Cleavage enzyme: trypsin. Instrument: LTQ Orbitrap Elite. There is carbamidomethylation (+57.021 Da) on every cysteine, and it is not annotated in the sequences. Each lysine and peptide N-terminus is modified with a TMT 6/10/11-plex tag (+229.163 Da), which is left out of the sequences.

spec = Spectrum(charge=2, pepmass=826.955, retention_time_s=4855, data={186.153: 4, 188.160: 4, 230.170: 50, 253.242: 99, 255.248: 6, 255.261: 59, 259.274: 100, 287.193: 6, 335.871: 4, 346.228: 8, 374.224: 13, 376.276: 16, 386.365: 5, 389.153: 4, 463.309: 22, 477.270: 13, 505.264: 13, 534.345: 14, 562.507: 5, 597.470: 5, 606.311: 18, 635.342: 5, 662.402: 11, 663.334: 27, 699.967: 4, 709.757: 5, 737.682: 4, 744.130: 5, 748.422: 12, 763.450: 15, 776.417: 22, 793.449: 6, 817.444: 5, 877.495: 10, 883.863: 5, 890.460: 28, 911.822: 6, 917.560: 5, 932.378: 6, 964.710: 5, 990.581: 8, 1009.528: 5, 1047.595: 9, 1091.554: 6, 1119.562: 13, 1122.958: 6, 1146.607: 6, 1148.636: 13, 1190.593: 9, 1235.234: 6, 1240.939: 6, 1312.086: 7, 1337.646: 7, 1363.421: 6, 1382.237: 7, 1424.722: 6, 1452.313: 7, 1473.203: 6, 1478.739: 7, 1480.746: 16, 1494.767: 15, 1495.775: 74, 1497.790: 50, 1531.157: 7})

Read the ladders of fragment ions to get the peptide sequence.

The precursor m/z of 826.955 at charge 2+ translates to a neutral mass of 1651.895 Da.

y-ion series, C-terminus onward, starting at 19.018 (water plus a proton):
y1 376.276: +357.258 = K(+229.16)
y2 463.309: +87.033 = S
y3 534.345: +71.036 = A
y4 662.402: +128.057 = Q
y5 763.450: +101.048 = T
y6 877.495: +114.045 = N
y7 990.581: +113.086 = L/I
y8 1047.595: +57.014 = G
y9 1148.636: +101.041 = T
Remaining mass between the last y ion and MH+: 504.27 = possibly M(+15.99) + Q, after taking off the terminal +229.16 (order not shown)

The b ions, taken from the N-terminus, build up from a proton (1.007):
b1 287.193: +286.186 = G with the terminal +229.16
b2 374.224: +87.031 = S
b3 505.264: +131.040 = M
b4 606.311: +101.047 = T
b5 663.334: +57.023 = G
b6 776.417: +113.083 = L/I
b7 890.460: +114.043 = N
b9 1119.562: +229.102 = possibly Q + T (order not shown)
b10 1190.593: +71.031 = A
From the last b ion to the whole peptide (MH+, less water): 444.30 = possibly K(+229.16) + S (order not shown)

Record: peptide GSMTGLNTQASK, matched; mass 1651.897 Da, calculated. The ladders do not distinguish L from I.

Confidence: 99%
Identified fragments:
- intact tag, 230.170
- b1, 287.193
- a2, 346.228
- b2, 374.224
- y1, 376.276
- y2, 463.309
- a3, 477.270
- b3, 505.264
- y3, 534.345
- b4, 606.311
- a5, 635.342
- y4, 662.402
- b5, 663.334
- a6, 748.422
- y5, 763.450
- b6, 776.417
- y6, 877.495
- b7, 890.460
- y7, 990.581
- y8, 1047.595
- b9, 1119.562
- y9, 1148.636
- b10, 1190.593